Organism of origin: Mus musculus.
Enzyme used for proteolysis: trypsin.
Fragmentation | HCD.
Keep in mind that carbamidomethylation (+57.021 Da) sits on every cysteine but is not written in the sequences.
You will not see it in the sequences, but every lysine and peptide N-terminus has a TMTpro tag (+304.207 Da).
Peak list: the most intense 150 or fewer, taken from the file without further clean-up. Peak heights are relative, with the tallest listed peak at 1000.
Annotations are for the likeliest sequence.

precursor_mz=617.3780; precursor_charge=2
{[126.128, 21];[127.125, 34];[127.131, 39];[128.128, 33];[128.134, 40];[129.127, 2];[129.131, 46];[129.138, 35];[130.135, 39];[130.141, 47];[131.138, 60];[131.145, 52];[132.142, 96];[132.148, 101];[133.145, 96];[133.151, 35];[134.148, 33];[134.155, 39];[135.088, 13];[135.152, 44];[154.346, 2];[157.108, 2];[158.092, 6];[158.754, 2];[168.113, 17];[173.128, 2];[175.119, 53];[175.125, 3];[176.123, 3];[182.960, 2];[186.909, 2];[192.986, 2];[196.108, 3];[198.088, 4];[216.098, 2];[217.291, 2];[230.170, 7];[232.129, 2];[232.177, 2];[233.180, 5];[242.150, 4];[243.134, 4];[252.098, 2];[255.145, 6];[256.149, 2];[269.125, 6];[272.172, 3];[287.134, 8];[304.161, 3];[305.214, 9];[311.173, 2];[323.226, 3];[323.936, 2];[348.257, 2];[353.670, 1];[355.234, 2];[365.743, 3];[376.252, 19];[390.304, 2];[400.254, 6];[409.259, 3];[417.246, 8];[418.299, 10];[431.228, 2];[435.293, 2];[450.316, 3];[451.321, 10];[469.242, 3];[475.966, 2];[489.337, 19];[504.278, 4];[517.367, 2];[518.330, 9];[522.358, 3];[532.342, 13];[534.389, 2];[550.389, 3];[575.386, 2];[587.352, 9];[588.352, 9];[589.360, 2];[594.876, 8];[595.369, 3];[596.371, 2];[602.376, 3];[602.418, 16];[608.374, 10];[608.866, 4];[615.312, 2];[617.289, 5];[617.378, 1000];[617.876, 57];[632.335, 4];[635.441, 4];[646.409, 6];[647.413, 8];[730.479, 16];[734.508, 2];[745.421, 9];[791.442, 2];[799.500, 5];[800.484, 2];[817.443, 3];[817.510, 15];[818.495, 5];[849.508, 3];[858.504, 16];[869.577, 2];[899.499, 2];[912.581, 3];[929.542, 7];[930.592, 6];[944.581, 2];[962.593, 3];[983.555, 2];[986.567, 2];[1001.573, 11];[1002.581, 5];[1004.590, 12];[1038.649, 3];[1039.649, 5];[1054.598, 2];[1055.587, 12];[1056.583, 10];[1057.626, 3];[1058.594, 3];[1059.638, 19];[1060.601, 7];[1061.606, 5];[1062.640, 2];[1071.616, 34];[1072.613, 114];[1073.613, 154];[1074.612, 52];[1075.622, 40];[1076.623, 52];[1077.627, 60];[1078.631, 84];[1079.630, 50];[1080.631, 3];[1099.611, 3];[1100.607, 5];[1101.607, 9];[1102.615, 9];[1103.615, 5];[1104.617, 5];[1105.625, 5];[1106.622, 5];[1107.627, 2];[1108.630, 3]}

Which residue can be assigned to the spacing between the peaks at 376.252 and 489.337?
The step is 113.085; leucine or isoleucine (L/I) has residue mass 113.084 and matches it.

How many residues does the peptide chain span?
Its length is 8 residues.

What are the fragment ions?
m/z 175.119: y(1)
m/z 304.161: y(2)
m/z 417.246: y(3)
m/z 504.278: y(4)
m/z 632.335: y(5)
m/z 745.421: y(6)
m/z 858.504: y(7)
m/z 376.252: b(1)
m/z 489.337: b(2)
m/z 602.418: b(3)
m/z 730.479: b(4)
m/z 817.510: b(5)
m/z 930.592: b(6)
m/z 1059.638: b(7)
m/z 157.108: y(1)-H2O
m/z 158.092: y(1)-NH3
m/z 287.134: y(2)-NH3
m/z 615.312: y(5)-NH3
m/z 799.500: b(5)-H2O
m/z 800.484: b(5)-NH3
m/z 912.581: b(6)-H2O
m/z 348.257: a(1)
m/z 608.374: precursor-H2O^2
m/z 608.866: precursor-NH3^2
m/z 617.378: precursor^2
m/z 355.234: internal LLQ
m/z 305.214: tag ion
m/z 126.128: reporter
m/z 127.125: reporter
m/z 127.131: reporter
m/z 128.128: reporter
m/z 128.134: reporter
m/z 129.127: reporter
m/z 129.131: reporter
m/z 129.138: reporter
m/z 130.135: reporter
m/z 130.141: reporter
m/z 131.138: reporter
m/z 131.145: reporter
m/z 132.142: reporter
m/z 132.148: reporter
m/z 133.145: reporter
m/z 133.151: reporter
m/z 134.148: reporter
m/z 134.155: reporter
m/z 135.152: reporter
m/z 176.123: y(1) M+1
m/z 617.876: precursor^2 M+1

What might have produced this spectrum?
ALLQSLER
Confidence in the match: high, 99%